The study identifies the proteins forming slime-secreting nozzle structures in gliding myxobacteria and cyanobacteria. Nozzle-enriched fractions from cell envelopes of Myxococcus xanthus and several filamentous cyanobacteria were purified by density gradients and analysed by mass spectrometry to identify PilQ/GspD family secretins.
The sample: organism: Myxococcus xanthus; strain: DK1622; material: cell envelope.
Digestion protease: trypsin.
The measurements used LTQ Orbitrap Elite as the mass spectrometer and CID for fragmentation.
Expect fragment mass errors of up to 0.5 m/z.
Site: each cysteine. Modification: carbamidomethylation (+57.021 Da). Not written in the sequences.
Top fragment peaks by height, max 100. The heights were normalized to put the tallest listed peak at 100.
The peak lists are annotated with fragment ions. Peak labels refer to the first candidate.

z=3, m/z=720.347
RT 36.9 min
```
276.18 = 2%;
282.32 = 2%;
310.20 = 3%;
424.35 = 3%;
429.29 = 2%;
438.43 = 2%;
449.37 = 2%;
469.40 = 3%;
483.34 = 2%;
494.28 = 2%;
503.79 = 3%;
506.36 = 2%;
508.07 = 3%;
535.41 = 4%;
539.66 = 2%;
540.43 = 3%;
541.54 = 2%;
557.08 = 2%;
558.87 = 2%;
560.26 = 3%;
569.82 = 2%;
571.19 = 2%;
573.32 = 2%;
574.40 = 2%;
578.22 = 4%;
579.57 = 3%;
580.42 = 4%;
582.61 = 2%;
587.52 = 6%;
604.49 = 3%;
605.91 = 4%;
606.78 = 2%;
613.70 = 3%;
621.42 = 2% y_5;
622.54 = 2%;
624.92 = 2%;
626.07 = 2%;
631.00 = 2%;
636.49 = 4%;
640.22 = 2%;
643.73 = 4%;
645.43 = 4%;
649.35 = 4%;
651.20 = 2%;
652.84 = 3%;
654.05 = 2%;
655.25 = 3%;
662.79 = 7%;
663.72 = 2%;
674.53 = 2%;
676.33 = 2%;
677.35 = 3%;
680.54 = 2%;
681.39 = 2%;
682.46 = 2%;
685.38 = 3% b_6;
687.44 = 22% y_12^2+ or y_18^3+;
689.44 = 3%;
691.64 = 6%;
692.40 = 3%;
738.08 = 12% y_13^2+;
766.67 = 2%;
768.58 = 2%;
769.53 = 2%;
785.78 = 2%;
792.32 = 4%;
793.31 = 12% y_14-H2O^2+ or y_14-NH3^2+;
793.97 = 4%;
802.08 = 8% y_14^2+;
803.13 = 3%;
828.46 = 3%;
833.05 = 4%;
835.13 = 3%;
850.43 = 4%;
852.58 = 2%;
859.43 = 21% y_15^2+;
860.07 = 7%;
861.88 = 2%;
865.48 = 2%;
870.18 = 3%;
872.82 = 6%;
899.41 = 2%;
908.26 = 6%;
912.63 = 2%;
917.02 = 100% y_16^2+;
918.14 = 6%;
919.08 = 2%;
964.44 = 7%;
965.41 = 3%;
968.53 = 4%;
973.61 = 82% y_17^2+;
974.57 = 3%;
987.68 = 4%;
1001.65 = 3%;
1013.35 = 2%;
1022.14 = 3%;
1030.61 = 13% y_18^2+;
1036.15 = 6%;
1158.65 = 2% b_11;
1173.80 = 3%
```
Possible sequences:
1. VNIDDQTSLGDHGWDIAFR (confidence 99%)
Molecular formula: C94H139N27O32
Intensity explained: 51%
Cleavages seen: 8 of 18
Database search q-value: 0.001
Source protein: Uncharacterized protein (MXAN_6641, Q1CXW5)
Neutral mass: 2158.019 Da
Residues whose order the peaks leave open: T7-D11, H12-W14, D15-R19